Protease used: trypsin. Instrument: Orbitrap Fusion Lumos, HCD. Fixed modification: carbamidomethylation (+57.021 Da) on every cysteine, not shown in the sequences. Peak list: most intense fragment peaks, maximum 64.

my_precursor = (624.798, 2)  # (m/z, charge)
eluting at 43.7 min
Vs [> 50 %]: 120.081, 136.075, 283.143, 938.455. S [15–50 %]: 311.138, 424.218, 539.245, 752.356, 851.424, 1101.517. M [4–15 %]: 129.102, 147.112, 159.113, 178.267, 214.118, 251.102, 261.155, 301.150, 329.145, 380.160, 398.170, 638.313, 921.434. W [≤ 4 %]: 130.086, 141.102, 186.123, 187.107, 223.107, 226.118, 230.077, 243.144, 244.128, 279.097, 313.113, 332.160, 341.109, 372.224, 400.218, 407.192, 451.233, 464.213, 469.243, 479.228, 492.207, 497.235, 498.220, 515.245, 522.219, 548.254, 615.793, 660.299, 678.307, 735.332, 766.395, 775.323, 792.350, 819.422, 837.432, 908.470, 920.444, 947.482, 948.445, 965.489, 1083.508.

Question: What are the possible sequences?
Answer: FYSVNVDYNK (confident, 99%)

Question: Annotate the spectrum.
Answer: {"938.455": "y8", "283.143": "a2", "120.081": "imm(F)", "136.075": "imm(Y)", "752.356": "y6", "311.138": "b2", "539.245": "y4", "851.424": "y7", "424.218": "y3", "1101.517": "y9", "380.160": "b3-H2O", "638.313": "y5", "261.155": "y2", "398.170": "b3", "129.102": "y1-H2O", "159.113": "SV-CO internal", "301.150": "SVN internal", "329.145": "NVD internal", "147.112": "y1", "214.118": "VN internal", "251.102": "YS internal", "921.434": "y8-NH3", "735.332": "y6-NH3", "920.444": "y8-H2O", "186.123": "VN-CO internal", "479.228": "b4-H2O", "244.128": "y2-NH3", "1083.508": "y9-H2O", "615.793": "parent-H2O++", "400.218": "SVNV internal", "187.107": "SV internal", "497.235": "b4", "130.086": "y1-NH3", "407.192": "y3-NH3", "492.207": "NVDY internal", "223.107": "YS-CO internal", "522.219": "y4-NH3", "243.144": "y2-H2O", "279.097": "DY internal", "464.213": "YSVN internal", "469.243": "a4"}

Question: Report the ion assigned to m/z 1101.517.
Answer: For m/z 1101.517, the assignment is y9: the last 9 residues (YSVNVDYNK), charge 1+.